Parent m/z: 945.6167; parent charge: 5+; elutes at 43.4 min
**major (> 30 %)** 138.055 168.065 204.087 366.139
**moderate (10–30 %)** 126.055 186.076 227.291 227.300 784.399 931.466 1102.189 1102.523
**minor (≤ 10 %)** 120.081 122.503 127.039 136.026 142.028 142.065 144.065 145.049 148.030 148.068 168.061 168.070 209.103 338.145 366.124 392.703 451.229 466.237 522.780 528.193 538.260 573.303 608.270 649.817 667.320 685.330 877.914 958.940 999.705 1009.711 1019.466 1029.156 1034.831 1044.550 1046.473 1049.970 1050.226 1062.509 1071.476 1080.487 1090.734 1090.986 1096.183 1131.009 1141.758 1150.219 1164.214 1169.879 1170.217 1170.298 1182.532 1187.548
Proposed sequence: HAELSFVFLTDGVTGN(HexNAc4Hex5)DSLHESAHSM(ox)RK
Conf.: 90%
Modifications: an N-glycan of composition HexNAc4Hex5 on N16 and oxidation on M26; Mass error: -0.4 ppm; Intensity explained: 80%; Bond coverage: 10 of 27; Protein match: Collagen alpha-2(VI) chain (COL6A2, P12110); Location: 939-966; Species: Homo sapiens; Precursor neutral mass: 4723.047 Da
Ion assignments: 120.08: imm(F), 138.06: oxonium HexNAc fragment, 144.07: oxonium HexNAc fragment, 168.07: oxonium HexNAc-2H2O, 186.08: oxonium HexNAc-H2O, 204.09: oxonium HexNAc, 209.10: b2, 338.15: b3, 366.14: oxonium HexHexNAc, 392.70: b7++, 451.23: b4, 466.24: b8++, 522.78: b9++, 528.19: oxonium Hex2HexNAc, 538.26: b5, 573.30: b10++, 649.82: y11++, 667.32: b6-H2O, 685.33: b6, 784.40: b7, 931.47: b8, 1044.55: b9, 1062.51: b20-NH3++, 1102.19: Y1+++, 1102.52: Y1+++ 13C, 1169.88: Y2+++, 1170.22: Y2+++ 13C

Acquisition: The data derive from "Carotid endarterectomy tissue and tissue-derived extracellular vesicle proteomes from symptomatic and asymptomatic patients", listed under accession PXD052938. The biological source of the sample is Homo sapiens. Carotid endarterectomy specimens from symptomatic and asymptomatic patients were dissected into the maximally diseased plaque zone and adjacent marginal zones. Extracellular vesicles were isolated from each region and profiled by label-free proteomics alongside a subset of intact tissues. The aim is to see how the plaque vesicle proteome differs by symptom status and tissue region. The proteins underwent trypsin digestion. The peptide ions were fragmented by HCD; the mass spectrometer was Orbitrap Exploris 480.